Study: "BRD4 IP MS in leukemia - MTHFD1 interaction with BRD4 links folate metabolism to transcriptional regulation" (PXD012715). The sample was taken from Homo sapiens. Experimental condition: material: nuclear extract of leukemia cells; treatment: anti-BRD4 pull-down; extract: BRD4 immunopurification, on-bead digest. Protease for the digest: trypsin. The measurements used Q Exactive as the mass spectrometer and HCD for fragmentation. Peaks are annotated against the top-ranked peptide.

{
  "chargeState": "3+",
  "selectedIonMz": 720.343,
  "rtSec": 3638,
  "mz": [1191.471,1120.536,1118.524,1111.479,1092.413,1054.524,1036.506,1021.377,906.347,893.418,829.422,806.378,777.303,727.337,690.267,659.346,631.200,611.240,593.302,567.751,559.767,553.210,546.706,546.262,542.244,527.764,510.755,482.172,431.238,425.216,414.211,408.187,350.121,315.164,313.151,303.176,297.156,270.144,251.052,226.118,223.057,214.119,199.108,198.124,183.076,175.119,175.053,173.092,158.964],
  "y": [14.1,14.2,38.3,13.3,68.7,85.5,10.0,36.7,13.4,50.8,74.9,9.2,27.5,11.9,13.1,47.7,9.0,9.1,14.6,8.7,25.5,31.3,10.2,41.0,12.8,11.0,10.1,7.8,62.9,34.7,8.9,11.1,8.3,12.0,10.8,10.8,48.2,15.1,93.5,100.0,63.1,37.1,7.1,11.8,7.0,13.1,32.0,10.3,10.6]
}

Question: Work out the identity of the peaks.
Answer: 175.119 -> y1, 214.119 -> b3, 270.144 -> internal-ATP, 297.156 -> b4-H2O, 303.176 -> y2, 313.151 -> internal-SQP, 315.164 -> b4, 414.211 -> y3-NH3, 425.216 -> internal-PQAQ, 431.238 -> y3, 527.764 -> y9-CH4SO(2+), 546.262 -> y4, 559.767 -> y9(2+), 593.302 -> b7-H2O, 659.346 -> y5, 806.378 -> y6, 893.418 -> y7, 1054.524 -> y9-CH4SO, 1118.524 -> y9, 1120.536 -> b12-H2O

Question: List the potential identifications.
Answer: AAATPQAQSSQPQSM[Oxidation]LDQQR
Estimated probability: 0.99

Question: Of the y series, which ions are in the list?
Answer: y1, y2, y3, y4, y5, y6, y7 and y9.

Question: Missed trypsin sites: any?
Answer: None present.

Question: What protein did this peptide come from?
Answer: Bromodomain-containing protein 4 (BRD4, O60885), residues 1306 to 1325.

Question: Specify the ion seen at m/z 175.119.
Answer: The peak at m/z 175.119 is the ion y1, which here means the last residue (R), charge 1+.